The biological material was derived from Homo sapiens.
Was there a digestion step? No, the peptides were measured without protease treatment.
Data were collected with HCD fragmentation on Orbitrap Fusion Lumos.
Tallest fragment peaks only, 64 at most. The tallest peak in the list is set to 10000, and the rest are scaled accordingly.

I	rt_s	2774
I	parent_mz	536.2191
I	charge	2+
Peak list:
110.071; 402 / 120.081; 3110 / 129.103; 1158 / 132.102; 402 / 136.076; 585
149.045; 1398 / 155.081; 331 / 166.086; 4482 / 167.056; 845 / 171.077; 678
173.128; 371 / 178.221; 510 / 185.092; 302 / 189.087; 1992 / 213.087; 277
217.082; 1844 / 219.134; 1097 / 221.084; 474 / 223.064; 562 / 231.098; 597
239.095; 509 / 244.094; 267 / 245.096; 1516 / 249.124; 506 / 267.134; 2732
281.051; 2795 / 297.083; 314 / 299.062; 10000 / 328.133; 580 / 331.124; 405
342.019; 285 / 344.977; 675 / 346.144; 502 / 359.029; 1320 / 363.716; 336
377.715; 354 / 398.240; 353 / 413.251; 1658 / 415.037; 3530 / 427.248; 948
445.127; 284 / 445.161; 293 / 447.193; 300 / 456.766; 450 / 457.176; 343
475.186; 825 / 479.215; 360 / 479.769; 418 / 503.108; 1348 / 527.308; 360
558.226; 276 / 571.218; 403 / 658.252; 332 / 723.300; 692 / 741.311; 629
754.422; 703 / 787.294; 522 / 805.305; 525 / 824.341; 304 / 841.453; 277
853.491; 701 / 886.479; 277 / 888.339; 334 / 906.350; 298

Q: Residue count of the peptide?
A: Length: 9 residues.

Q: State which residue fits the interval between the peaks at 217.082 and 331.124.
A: That is a gap of 114.042, so it matches asparagine (N) (residue mass 114.043).

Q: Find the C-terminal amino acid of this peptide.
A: That is phenylalanine (F).

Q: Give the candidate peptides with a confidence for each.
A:
1. SENPM(+15.99)TETF (very strong)

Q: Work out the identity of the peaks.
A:
| m/z | ion |
|---|---|
| 166.086 | y1 |
| 267.134 | y2 |
| 741.311 | y6 |
| 217.082 | b2 |
| 331.124 | b3 |
| 805.305 | b7 |
| 906.350 | b8 |
| 249.124 | y2-H2O |
| 479.215 | y4-H2O |
| 723.300 | y6-H2O |
| 658.252 | b6-H2O |
| 787.294 | b7-H2O |
| 888.339 | b8-H2O |
| 189.087 | a2 |
| 328.133 | int. PM(+15.99)T-H2O |
| 346.144 | int. PM(+15.99)T |
| 475.186 | int. PM(+15.99)TE |
| 120.081 | F immonium |

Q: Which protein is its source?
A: Terminal nucleotidyltransferase 5A (TENT5A, Q96IP4), residues 247 to 255.

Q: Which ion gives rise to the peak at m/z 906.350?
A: Ion b8 is the peak at m/z 906.350: the first 8 residues (SENPMTET), charge 1+.

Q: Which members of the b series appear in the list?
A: b2, b3, b7 and b8.